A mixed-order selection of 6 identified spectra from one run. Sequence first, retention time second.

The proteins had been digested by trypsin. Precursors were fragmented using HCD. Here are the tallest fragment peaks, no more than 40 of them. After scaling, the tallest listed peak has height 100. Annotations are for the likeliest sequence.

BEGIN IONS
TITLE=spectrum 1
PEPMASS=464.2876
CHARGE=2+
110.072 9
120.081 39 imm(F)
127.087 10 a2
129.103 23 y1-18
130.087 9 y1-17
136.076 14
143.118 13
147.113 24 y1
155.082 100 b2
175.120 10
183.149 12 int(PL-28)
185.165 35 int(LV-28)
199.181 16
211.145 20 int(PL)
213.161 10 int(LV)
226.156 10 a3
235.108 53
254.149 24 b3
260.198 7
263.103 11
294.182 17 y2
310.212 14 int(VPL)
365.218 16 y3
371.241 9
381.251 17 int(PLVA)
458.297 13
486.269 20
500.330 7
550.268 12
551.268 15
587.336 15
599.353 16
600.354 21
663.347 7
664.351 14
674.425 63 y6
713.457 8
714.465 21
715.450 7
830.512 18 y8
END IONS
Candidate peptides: {"PGVPLVAFK": "almost certain, 99%"}
Retention time: 85.1 min

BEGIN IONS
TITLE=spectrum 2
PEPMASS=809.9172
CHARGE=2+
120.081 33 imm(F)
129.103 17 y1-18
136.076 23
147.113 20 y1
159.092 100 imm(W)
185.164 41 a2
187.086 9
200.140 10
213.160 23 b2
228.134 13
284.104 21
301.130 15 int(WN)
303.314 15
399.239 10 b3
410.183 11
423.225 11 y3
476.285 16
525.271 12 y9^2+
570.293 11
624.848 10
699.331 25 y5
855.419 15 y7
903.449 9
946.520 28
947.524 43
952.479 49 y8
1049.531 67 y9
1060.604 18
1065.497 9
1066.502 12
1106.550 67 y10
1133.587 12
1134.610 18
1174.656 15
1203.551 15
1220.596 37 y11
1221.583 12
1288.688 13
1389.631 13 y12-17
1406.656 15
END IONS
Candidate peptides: {"IVWNGPPGVFEFEK": "almost certain, 99%"}
Retention time: 114.5 min

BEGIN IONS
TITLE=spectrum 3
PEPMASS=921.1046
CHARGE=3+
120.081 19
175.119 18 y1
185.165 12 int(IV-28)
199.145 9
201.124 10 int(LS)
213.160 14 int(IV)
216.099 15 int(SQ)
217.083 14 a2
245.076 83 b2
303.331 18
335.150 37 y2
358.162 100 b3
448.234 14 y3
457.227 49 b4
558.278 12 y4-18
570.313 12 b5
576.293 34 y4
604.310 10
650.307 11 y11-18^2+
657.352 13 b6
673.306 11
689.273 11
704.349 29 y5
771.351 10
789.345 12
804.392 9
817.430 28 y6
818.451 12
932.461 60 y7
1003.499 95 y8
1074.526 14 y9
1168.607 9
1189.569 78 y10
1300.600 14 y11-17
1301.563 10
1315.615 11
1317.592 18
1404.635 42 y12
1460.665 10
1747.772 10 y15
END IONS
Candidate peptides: {"DEIVLSGNSVEDVSQN(deam)AADLQQIC(cam)R": "almost certain, 98%"}
Retention time: 110.2 min

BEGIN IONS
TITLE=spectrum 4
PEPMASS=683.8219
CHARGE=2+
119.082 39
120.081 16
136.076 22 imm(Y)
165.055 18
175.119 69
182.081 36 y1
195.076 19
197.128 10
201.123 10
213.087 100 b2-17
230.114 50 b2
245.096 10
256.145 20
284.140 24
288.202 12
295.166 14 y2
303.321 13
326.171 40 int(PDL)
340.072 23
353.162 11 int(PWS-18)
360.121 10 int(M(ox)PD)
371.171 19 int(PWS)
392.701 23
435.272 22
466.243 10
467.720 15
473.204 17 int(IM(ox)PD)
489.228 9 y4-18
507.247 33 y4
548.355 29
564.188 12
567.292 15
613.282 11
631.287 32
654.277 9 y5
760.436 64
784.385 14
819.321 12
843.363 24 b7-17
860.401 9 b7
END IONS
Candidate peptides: {"TQPWSIM(ox)PDLY": "almost certain, 98%"}
Retention time: 126.3 min

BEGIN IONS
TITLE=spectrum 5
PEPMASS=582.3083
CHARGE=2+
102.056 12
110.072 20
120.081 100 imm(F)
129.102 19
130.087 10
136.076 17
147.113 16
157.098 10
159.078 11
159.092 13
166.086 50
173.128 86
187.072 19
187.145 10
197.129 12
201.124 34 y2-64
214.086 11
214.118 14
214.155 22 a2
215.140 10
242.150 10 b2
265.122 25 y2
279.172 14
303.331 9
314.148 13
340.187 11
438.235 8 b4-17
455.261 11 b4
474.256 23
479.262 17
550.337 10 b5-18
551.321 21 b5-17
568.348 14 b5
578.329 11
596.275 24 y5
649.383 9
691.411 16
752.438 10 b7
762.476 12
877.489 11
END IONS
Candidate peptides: {"QIVNIPSFM(ox)V": "almost certain, 99%"}
Retention time: 126.3 min

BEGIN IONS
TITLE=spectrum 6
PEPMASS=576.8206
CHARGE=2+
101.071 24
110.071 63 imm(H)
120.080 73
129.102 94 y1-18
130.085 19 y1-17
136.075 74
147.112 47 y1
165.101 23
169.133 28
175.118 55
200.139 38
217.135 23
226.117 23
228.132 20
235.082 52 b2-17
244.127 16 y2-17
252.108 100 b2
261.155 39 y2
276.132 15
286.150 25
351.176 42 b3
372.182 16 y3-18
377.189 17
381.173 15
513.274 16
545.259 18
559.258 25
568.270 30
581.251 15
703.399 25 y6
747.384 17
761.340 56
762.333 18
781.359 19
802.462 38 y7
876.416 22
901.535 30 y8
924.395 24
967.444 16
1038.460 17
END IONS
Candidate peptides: {"NHVVSLIENK": "almost certain, 99%"}
Retention time: 48.8 min